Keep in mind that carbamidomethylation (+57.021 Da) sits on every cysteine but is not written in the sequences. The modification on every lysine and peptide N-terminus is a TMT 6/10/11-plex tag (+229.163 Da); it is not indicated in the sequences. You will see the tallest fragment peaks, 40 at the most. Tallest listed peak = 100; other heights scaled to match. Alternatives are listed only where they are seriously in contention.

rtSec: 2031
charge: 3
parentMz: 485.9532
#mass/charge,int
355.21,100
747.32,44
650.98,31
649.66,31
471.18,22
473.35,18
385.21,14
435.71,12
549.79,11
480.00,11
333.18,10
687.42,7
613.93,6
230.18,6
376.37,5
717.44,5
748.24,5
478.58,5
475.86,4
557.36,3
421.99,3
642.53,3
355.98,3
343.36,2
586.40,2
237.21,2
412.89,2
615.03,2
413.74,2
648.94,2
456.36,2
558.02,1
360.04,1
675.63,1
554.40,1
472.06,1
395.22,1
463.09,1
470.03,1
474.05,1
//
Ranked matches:
* LTSTDTIPK + a sodium ion in place of a proton (+21.982 Da) (site open): uncertain, 40%
Precursor neutral mass: 1454.838 Da
Fragment matches: 237.21 is y2++, 343.36 is b1, 385.21 is b5++, 435.71 is b6++, 473.35 is y2, 480.00 is p-H2O+++, 557.36 is y8++, 586.40 is y3, 687.42 is y4

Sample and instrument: The study's record names Homo sapiens and Mus musculus. The sample: material: sorted blood reticulocytes; method: TMT multiplexed, SPS-MS3 with FAIMS; fraction: BPRP fraction 08. The protease used was trypsin. Fragmentation method: CID. Expect fragment mass errors of up to 0.5 m/z.